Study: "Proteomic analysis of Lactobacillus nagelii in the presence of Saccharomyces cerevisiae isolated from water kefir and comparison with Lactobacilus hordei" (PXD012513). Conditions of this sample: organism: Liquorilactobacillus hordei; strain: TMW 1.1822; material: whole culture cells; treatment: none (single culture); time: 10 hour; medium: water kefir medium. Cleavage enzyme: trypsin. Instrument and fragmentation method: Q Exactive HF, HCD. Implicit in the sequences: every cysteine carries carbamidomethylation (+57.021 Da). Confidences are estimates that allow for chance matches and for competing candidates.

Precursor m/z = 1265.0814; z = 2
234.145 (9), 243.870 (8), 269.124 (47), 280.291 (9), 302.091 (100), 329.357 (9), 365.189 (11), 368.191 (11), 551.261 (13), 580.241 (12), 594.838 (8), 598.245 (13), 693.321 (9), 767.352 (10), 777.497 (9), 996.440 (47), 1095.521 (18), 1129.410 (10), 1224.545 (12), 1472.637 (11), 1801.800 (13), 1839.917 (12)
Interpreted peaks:
mz,ion
234.145,y(2) +SK
365.189,y(3) +M
551.261,y(4) +W
767.352,y(6) +SE
996.440,y(9) +GTA
1095.521,y(10) +V
1224.545,y(11) +E
1801.800,y(16)
269.124,b(3)-H2O
368.191,b(4)-H2O
598.245,b(6)-NH3
First choice: NATVNDINNTTFEVGTASEWMSK [very likely]
Modifications: none | Elemental formula: C107H165N29O40S | Theoretical neutral mass: 2528.1489 Da | Precursor error: -0.3 ppm | Cleavages seen: 8 of 22 | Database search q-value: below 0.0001 | Protein: 23S rRNA (Uracil-5-)-methyltransferase RumA (BSQ49_01930, A0A3Q8CC92) | Taxon: Liquorilactobacillus hordei